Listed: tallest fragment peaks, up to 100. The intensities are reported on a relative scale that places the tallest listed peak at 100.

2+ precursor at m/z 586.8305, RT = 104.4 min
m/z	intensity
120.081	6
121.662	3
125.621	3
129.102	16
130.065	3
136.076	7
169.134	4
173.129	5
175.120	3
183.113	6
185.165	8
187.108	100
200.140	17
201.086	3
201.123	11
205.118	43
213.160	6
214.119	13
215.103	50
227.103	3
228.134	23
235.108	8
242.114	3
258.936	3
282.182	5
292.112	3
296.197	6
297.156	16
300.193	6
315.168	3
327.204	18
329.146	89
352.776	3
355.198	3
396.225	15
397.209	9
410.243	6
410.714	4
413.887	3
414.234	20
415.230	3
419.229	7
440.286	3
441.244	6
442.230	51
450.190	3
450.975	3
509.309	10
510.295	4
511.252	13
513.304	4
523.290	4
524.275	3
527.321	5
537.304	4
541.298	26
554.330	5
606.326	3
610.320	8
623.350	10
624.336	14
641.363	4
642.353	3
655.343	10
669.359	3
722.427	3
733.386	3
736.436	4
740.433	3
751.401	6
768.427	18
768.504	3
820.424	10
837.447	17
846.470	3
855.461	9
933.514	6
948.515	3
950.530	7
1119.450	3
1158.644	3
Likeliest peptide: DVNIVNLSLVS (0.99)
Molecular formula: C51H89N13O18 | Mass error: +1.4 ppm | Backbone bonds with an ion: 8 of 10 | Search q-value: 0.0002 | Residues the ladder does not order: D1-V2, V10-S11
Annotation:
internal LS-CO: 173.129
internal LS-H2O: 183.113
internal IV-CO: 185.165
a2+: 187.108
internal NI-CO: 200.140
internal LS: 201.123
y2+: 205.118
internal IV: 213.160
internal VN: 214.119
b2+: 215.103
internal NI: 228.134
internal NLS-H2O: 297.156
y3-H2O+: 300.193
internal NLS: 315.168
internal VNI: 327.204
b3+: 329.146
a4+: 414.234
internal IVNL: 440.286
internal NIVN: 441.244
b4+: 442.230
a5+: 513.304
b5-H2O+: 523.290
b5-NH3+: 524.275
b5+: 541.298
b6+: 655.343
a7+: 740.433
b7-NH3+: 751.401
b7+: 768.427
b8-H2O+: 837.447
b8+: 855.461
b9-H2O+: 950.530

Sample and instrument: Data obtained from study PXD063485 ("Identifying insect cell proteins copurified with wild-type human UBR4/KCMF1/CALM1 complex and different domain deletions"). The analysed material came from Trichoplusia ni. Conditions of this sample: strain: High Five cells; material: purified recombinant human UBR4/KCMF1/CALM1 complex with copurified insect proteins; extract: HisTrap affinity and size-exclusion purification. Enzyme used for proteolysis: Asp-N. Fragmentation was carried out by HCD, with Orbitrap Exploris 480 as the instrument.